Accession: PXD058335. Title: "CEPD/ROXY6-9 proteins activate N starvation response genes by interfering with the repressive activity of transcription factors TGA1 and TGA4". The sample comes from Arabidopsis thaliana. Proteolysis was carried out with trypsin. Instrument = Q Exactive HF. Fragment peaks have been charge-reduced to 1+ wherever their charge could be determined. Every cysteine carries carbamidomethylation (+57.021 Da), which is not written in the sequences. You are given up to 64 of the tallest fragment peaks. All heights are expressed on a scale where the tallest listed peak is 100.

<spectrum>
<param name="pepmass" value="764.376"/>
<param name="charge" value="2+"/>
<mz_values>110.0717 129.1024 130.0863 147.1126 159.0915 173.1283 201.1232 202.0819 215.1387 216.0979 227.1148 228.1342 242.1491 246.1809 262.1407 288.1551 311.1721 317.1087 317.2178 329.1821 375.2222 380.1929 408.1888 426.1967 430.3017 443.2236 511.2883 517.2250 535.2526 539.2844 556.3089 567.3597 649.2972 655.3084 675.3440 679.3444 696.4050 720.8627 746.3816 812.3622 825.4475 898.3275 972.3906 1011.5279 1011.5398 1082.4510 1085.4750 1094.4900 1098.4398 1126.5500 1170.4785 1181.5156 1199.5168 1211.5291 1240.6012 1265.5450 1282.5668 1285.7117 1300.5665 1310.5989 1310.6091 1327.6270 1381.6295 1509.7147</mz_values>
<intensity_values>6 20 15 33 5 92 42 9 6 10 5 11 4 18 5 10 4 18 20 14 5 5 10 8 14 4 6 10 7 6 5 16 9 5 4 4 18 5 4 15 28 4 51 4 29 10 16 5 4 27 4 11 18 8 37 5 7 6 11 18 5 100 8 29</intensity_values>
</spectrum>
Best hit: SLSNDWEEHLAVK (high)
Explained intensity: 64%
Backbone bonds with an ion: 12 of 12
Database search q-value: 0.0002
Order not fixed by the main ion series: none
Explained peaks:
ion	m/z
y1	147.1126
y2	246.1809
y3	317.2178
y4	430.3017
y5	567.3597
y6	696.4050
y7	825.4475
y8	1011.5279
y9	1126.5500
y10	1240.6012
y11	1327.6270
y12²⁺	720.8627
b2	201.1232
b3	288.1551
b5	517.2250
b9	1098.4398
b10	1211.5291
b11	1282.5668
b12	1381.6295
y1-H2O	129.1024
y1-NH3	130.0863
y11-NH3	1310.5989
y11-H2O²⁺	655.3084
b11-NH3	1265.5450
a2	173.1283
int SN	202.0819
int SND	317.1087
int EHL	380.1929
imm H	110.0717
imm W	159.0915